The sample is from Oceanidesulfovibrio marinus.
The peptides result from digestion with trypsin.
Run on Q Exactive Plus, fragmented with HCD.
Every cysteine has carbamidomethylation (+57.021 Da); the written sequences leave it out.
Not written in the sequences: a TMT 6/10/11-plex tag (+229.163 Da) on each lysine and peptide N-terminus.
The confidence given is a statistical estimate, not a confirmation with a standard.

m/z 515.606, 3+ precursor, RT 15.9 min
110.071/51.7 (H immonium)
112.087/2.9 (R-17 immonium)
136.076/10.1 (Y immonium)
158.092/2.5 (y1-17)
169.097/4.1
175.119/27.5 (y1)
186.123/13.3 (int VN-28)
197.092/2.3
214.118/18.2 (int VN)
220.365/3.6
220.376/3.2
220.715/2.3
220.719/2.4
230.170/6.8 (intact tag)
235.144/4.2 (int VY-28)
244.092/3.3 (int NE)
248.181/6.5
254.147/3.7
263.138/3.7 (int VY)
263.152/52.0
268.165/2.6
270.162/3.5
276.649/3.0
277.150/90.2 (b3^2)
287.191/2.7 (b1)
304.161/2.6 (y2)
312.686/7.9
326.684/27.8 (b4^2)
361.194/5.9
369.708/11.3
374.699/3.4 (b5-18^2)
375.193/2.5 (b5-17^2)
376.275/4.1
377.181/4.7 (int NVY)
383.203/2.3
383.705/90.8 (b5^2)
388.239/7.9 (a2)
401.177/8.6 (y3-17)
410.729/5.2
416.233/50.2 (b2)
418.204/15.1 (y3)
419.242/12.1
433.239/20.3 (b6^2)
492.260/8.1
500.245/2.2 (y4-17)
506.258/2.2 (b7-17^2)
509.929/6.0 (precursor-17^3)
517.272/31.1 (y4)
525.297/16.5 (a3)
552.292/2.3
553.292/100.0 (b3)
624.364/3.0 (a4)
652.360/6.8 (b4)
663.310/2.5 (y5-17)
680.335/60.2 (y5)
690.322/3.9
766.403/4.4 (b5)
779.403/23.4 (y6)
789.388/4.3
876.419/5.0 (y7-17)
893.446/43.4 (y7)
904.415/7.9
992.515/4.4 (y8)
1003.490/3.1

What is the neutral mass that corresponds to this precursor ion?
A neutral mass of 1543.796 Da follows from (m/z − 1.00728) × 3.

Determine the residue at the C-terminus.
R, that is, arginine.

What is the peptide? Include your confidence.
GEHVNVYVNER
Match probability: 0.99
Not ruled out: none

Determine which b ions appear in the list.
b1, b2, b3, b4, b5 and b6.

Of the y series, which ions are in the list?
y1, y2, y3, y4, y5, y6, y7 and y8.

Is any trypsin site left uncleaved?
No missed sites.

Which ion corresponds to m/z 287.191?
The signal at m/z 287.191 is annotated b1: the first residue (G), charge 1+.